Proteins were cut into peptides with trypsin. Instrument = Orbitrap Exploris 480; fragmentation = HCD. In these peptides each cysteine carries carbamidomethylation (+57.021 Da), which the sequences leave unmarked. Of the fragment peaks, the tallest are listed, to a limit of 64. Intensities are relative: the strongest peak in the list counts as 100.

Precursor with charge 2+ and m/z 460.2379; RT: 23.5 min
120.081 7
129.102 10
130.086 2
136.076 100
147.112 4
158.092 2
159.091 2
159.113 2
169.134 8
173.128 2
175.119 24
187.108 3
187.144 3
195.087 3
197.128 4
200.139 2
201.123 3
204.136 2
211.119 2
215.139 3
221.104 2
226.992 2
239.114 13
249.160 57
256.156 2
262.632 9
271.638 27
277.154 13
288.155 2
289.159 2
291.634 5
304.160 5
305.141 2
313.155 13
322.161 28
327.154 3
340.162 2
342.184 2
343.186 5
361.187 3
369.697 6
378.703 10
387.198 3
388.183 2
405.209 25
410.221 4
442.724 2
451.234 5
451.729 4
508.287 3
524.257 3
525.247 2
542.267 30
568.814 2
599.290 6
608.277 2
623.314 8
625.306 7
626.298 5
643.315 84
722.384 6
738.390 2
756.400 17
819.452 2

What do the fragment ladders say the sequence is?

The 2+ precursor at m/z 460.2379 corresponds to a neutral mass of 918.461 Da.

The y series is read from the C-terminus and starts from water plus a proton (19.018):
y1 175.119: +156.101 = R
y2 304.160: +129.041 = E
y3 405.209: +101.049 = T
y4 542.267: +137.058 = H
y5 643.315: +101.048 = T
y6 756.400: +113.085 = L/I
From the end of the y ladder to the whole peptide (MH+): 163.07 = Y

The peptide in the match is YLTHTER, at 918.456 Da by calculation. Telling L from I takes more than these masses.

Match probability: 90%
Identified fragments:
ion	m/z
y1	175.119
y2	304.160
y3	405.209
y4	542.267
y4^2+	271.638
y5	643.315
y5^2+	322.161
y6	756.400
y6^2+	378.703
b2	277.154
y1-NH3	158.092
y3-H2O	387.198
y3-NH3	388.183
y4-H2O	524.257
y4-NH3	525.247
y4-H2O^2+	262.632
y5-H2O	625.306
y5-H2O^2+	313.155
y6-H2O	738.390
y6-H2O^2+	369.697
a2	249.160
precursor-H2O^2+	451.234
internal LT-CO	187.144
internal LT-H2O	197.128
internal TH-CO	211.119
internal LT	215.139
internal TH-H2O	221.104
internal TH	239.114
internal THT	340.162
immonium Y	136.076